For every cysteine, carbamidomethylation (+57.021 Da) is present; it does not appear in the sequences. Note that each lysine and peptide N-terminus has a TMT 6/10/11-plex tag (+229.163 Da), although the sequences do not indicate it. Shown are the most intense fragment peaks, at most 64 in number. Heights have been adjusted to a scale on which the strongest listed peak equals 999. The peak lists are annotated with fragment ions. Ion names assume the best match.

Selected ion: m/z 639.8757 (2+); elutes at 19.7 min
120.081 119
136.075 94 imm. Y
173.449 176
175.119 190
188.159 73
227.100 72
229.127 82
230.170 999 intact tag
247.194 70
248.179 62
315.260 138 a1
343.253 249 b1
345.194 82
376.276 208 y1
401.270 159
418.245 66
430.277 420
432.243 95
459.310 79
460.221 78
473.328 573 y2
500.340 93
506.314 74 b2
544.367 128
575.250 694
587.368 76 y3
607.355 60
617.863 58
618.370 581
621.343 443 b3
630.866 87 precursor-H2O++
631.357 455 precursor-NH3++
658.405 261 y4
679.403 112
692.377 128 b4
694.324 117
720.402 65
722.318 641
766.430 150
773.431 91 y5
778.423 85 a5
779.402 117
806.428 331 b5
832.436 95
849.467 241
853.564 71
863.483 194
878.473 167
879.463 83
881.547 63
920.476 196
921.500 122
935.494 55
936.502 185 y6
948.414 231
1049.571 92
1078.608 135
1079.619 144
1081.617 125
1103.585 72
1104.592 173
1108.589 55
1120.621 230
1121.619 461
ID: LYDANPK
Match probability: 99%
Close rivals: none
Formula: C53[13C]8H97N11[15N]2O16
Precursor mass error: -1.3 ppm
Precursor neutral mass: 1277.737 Da
Order taken from the database: none

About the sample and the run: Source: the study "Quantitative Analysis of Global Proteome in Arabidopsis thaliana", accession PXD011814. The sample material stems from Arabidopsis thaliana. Conditions of this sample: material: seedling. Protease for the digest: trypsin. Acquisition: HCD on Q Exactive.